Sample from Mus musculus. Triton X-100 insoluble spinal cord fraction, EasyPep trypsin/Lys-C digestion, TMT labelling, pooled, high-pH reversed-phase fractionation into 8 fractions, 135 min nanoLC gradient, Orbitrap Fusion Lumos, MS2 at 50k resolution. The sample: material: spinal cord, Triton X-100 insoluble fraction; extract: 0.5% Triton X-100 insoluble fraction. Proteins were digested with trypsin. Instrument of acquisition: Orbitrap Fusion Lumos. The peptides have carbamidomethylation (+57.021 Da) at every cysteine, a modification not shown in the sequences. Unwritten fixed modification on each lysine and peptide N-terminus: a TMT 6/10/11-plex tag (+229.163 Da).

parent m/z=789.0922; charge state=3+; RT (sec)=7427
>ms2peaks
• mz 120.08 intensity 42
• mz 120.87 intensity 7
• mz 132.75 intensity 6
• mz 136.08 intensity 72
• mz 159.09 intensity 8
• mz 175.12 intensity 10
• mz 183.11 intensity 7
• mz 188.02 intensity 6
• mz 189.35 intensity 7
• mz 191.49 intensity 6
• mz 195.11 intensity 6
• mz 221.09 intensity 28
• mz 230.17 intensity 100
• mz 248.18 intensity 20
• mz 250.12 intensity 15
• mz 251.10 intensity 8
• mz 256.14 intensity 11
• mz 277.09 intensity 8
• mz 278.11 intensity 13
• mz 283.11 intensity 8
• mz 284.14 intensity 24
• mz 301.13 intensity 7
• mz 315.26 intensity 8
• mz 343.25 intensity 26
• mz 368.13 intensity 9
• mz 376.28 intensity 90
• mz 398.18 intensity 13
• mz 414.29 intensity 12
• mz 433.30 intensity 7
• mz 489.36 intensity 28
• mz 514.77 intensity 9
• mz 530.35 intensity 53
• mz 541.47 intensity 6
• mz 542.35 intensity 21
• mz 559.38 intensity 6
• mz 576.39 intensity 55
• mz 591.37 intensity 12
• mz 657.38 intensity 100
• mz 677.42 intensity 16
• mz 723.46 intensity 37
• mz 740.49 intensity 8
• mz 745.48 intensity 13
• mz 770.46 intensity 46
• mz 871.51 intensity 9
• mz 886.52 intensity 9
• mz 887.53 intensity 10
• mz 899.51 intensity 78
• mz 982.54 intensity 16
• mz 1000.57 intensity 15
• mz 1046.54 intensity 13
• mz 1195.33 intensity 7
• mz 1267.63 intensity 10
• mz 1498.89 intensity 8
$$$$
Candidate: IAQDLEM(+15.99)YGVNYFSIK (99%)
Formula: C103[13C]8H171N21[15N]2O31S; Calculated monoisotopic mass: 2364.2441 Da; Precursor mass error: +4.5 ppm; Protein: Moesin (Msn, P26041); Protein positions: 194-209
Fragment matches: imm(F) 120.08, imm(Y) 136.08, internal YG 221.09, intact tag 230.17, internal NY-CO 250.12, internal EM(+15.99) 277.09, internal NY 278.11, a1 315.26, b1 343.25, internal M(+15.99)YG 368.13, y1 376.28, b2 414.29, y2 489.36, b3 542.35, y3 576.39, b4 657.38, y4 723.46, b5 770.46, a6 871.51, y5 886.52, b6 899.51, b7-CH4SO 982.54, y6 1000.57, b7 1046.54